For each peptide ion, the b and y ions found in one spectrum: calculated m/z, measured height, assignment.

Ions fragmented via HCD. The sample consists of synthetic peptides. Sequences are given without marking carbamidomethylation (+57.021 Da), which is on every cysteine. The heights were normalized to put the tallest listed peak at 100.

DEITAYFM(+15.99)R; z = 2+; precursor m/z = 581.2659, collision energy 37
	175.119: 12.08 (y1+)
	245.077: 100.00 (b2+)
	322.154: 3.30 (y2+)
	358.161: 5.49 (b3+)
	459.209: 3.30 (b4+)
	469.223: 9.89 (y3+)
	632.286: 16.48 (y4+)
	703.323: 19.78 (y5+)
	804.371: 30.76 (y6+)
	917.455: 4.39 (y7+)

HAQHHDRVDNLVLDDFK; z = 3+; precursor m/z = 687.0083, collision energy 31
	147.113: 43.99 (y1+)
	209.103: 50.00 (b2+)
	294.181: 100.00 (y2+)
	337.162: 11.00 (b3+)
	409.208: 22.00 (y3+)
	441.708: 5.00 (b7++)
	474.221: 7.00 (b4+)
	524.235: 11.00 (y4+)
	548.755: 26.00 (b9++)
	605.777: 23.00 (b10++)
	611.280: 3.00 (b5+)
	637.319: 18.01 (y5+)
	662.319: 54.00 (b11++)
	667.359: 8.00 (y11++)
	711.853: 45.00 (b12++)
	724.873: 3.00 (y12++)
	726.307: 7.00 (b6+)
	736.388: 6.00 (y6+)
	768.395: 13.00 (b13++)
	793.402: 12.00 (y13++)
	825.908: 28.00 (b14++)
	861.932: 26.00 (y14++)
	883.422: 99.02 (b15++)
	925.961: 20.00 (y15++)
	956.956: 10.00 (b16++)
	961.479: 24.00 (y16++)
	963.515: 9.00 (y8+)
	1096.503: 3.00 (b9+)

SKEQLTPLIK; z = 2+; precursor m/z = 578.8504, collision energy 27
	147.113: 30.00 (y1+)
	216.134: 64.99 (b2+)
	260.197: 15.00 (y2+)
	345.177: 23.00 (b3+)
	373.281: 2.00 (y3+)
	392.714: 5.00 (b7++)
	449.256: 3.00 (b8++)
	470.334: 49.00 (y4+)
	473.235: 7.00 (b4+)
	535.334: 21.00 (y9++)
	571.381: 35.01 (y5+)
	586.320: 12.00 (b5+)
	684.465: 29.00 (y6+)
	687.367: 15.00 (b6+)
	812.524: 37.01 (y7+)
	897.504: 22.00 (b8+)
	941.567: 100.00 (y8+)
	1010.588: 18.99 (b9+)

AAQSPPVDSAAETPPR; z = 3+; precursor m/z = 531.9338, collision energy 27
	143.081: 57.13 (b2+)
	175.119: 14.28 (y1+)
	185.116: 14.28 (y3++)
	235.640: 9.52 (y4++)
	271.140: 52.39 (b3+)
	272.172: 19.04 (y2+)
	358.172: 57.13 (b4+)
	369.224: 76.17 (y3+)
	455.225: 14.28 (b5+)
	470.272: 90.48 (y4+)
	552.278: 9.52 (b6+)
	599.315: 76.17 (y5+)
	618.815: 100.00 (y12++)
	662.331: 19.04 (y13++)
	670.352: 66.65 (y6+)
	853.405: 19.04 (b9+)
	924.442: 14.28 (b10+)
	943.448: 14.28 (y9+)
	1139.569: 14.28 (y11+)

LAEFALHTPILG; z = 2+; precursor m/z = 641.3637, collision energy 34
	185.128: 100.00 (b2+)
	189.123: 87.99 (y2+)
	302.207: 1.00 (y3+)
	314.171: 32.01 (b3+)
	391.713: 2.00 (b7++)
	399.260: 17.00 (y4+)
	442.237: 10.00 (b8++)
	461.239: 8.00 (b4+)
	490.764: 7.00 (b9++)
	500.308: 8.00 (y5+)
	532.277: 13.00 (b5+)
	547.306: 1.00 (b10++)
	637.367: 8.00 (y6+)
	645.361: 9.00 (b6+)
	750.451: 3.00 (y7+)
	782.420: 24.00 (b7+)
	821.488: 7.00 (y8+)
	883.467: 56.98 (b8+)
	968.556: 8.00 (y9+)
	980.520: 23.00 (b9+)
	1093.604: 58.01 (b10+)
	1097.599: 8.00 (y10+)
	1168.636: 6.00 (y11+)

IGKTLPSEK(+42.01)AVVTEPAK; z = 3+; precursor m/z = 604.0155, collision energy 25
	147.113: 2.00 (y1+)
	171.113: 2.00 (b2+)
	218.150: 1.00 (y2+)
	299.208: 2.00 (b3+)
	315.203: 24.00 (y3+)
	322.684: 2.00 (y6++)
	372.219: 11.00 (y7++)
	400.255: 13.00 (b4+)
	407.737: 2.00 (y8++)
	413.737: 5.00 (b8++)
	444.245: 10.00 (y4+)
	492.790: 23.00 (y9++)
	498.790: 35.01 (b9++)
	513.340: 42.99 (b5+)
	534.308: 38.99 (b10++)
	545.293: 49.00 (y5+)
	557.311: 6.00 (y10++)
	583.843: 24.00 (b11++)
	610.392: 2.00 (b6+)
	633.377: 7.00 (b12++)
	644.361: 100.00 (y6+)
	649.354: 49.00 (y12++)
	683.901: 5.00 (b13++)
	697.424: 7.00 (b7+)
	743.430: 93.02 (y7+)
	748.422: 2.00 (b14++)
	814.467: 75.98 (y8+)
	820.467: 2.00 (y15++)
	826.467: 13.00 (b8+)
	848.978: 20.00 (y16++)
	984.572: 13.00 (y9+)
	996.572: 12.00 (b9+)
	1067.609: 25.00 (b10+)
	1166.678: 4.00 (b11+)

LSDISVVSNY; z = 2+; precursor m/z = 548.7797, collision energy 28
	182.081: 100.00 (y1+)
	201.123: 22.00 (b2+)
	296.124: 22.00 (y2+)
	316.150: 25.00 (b3+)
	383.156: 13.00 (y3+)
	429.234: 8.00 (b4+)
	482.225: 17.00 (y4+)
	615.335: 17.00 (b6+)
	714.403: 7.00 (b7+)
	801.435: 5.00 (b8+)
	896.436: 5.00 (y8+)
	983.468: 5.00 (y9+)

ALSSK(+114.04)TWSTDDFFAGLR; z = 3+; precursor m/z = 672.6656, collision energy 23
	175.119: 4.00 (y1+)
	185.128: 29.00 (b2+)
	272.160: 6.00 (b3+)
	282.169: 3.00 (y5++)
	288.203: 2.00 (y2+)
	345.224: 15.00 (y3+)
	355.703: 3.00 (y6++)
	416.262: 25.00 (y4+)
	488.248: 3.00 (b8++)
	521.254: 6.00 (y9++)
	563.330: 34.01 (y5+)
	564.770: 5.00 (y10++)
	596.286: 3.00 (b10++)
	601.330: 5.00 (b5+)
	653.799: 8.00 (b11++)
	657.809: 6.00 (y11++)
	702.378: 6.00 (b6+)
	708.333: 6.00 (y12++)
	710.398: 14.00 (y6+)
	727.333: 4.00 (b12++)
	800.868: 2.00 (b13++)
	825.425: 12.00 (y7+)
	829.402: 9.00 (y13++)
	872.918: 15.00 (y14++)
	888.457: 8.00 (b7+)
	916.434: 100.00 (y15++)
	940.452: 15.00 (y8+)
	972.976: 2.00 (y16++)
	975.489: 4.00 (b8+)
	1041.500: 8.00 (y9+)
	1128.532: 9.00 (y10+)
	1306.591: 3.00 (b11+)
	1314.611: 2.00 (y11+)
	1415.659: 2.00 (y12+)
	1453.659: 1.00 (b12+)